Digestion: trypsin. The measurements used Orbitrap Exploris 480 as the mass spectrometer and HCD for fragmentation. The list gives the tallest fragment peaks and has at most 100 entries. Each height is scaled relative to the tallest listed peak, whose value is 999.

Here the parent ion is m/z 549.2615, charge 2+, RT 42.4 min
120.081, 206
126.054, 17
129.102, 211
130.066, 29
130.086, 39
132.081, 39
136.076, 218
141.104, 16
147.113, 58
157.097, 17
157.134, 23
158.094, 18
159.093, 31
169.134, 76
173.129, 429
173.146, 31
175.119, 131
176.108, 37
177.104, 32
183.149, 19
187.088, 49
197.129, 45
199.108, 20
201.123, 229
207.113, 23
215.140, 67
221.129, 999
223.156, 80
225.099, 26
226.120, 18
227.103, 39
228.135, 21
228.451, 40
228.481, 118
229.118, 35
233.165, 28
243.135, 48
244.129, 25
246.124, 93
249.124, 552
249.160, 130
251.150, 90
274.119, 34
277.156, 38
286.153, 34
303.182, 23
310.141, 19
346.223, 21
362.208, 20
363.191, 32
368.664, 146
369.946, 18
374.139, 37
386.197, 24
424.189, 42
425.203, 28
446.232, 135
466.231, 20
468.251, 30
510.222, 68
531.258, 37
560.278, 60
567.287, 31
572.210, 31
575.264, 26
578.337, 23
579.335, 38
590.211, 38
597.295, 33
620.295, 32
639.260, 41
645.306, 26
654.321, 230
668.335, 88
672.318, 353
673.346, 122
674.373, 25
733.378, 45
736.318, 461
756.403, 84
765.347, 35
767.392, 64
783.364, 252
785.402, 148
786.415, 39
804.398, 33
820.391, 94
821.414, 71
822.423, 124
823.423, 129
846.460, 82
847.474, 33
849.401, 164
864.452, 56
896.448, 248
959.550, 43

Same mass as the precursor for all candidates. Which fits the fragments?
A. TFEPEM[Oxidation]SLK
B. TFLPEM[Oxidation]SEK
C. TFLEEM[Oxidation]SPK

TFLPEM[Oxidation]SEK, candidate B. Series b and y, matched ions: 4 for A, 10 for B and 8 for C.

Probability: 0.99
Peak identities: [(120.081, "Imm-F"), (129.102, "y(1)-H2O"), (130.086, "y(1)-NH3"), (147.113, "y(1)"), (221.129, "a(2)"), (249.124, "b(2)"), (362.208, "b(3)"), (363.191, "y(3)"), (368.664, "y(6)++"), (374.139, "PEM[Oxidation] internal"), (425.203, "y(7)++"), (510.222, "y(4)"), (575.264, "y(5)-CH4SO"), (590.211, "PEM[Oxidation]SE internal"), (639.260, "y(5)"), (672.318, "y(6)-CH4SO"), (736.318, "y(6)"), (785.402, "y(7)-CH4SO"), (849.401, "y(7)")]